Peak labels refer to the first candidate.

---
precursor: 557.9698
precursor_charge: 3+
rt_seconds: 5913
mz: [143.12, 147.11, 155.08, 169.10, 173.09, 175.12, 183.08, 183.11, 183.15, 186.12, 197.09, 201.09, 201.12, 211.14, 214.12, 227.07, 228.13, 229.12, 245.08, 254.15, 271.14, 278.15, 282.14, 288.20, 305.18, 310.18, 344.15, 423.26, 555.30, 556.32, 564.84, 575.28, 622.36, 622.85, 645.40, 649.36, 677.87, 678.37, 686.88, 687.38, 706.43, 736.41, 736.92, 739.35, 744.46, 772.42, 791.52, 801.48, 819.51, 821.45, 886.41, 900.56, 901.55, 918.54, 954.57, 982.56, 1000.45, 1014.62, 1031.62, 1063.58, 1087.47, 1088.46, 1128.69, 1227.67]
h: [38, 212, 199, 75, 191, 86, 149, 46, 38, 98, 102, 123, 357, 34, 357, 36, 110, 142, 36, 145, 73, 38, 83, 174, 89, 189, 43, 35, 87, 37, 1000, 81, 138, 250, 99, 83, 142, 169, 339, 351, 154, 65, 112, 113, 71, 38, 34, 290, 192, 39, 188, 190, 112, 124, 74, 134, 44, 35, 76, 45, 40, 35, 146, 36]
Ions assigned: 147.11 y1 +K; 310.18 y2 +Y; 423.26 y3 +L; 649.36 y5 +PE; 918.54 y7 +LR; 1031.62 y8 +L; 1128.69 y9 +P; 564.84 y9^2; 622.36 y10^2 +D; 686.88 y11^2 +E; 736.41 y12^2 +V; 201.09 b2 +EA; 556.32 y9-NH3^2; 677.87 y11-H2O^2; 678.37 y11-NH3^2; 183.08 b2-H2O; 282.14 b3-H2O; 173.09 a2; 344.15 internal-VED; 706.43 internal-PLLRPE; 687.38 y11^2 13C; 736.92 y12^2 13C
Top candidate: EAVEDPLLRPELYK
Certainty: 99%
Other candidates: none in contention
Modified residues: none | Formula: C76H122N18O24 | Calculated monoisotopic mass: 1670.8879 Da | Share of listed intensity explained: 47% | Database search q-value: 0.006 | Precursor neutral mass: 1670.888 Da | Residues whose order the peaks leave open: E1-A2, L8-R9, P10-E11

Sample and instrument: Experimental condition: organism: Methanomassiliicoccus luminyensis; strain: DSM 25720; material: cells; extract: whole cell extract; time: 10 days growth. The protease here was trypsin. The fragmentation method was HCD, and the measurements were made on Q Exactive.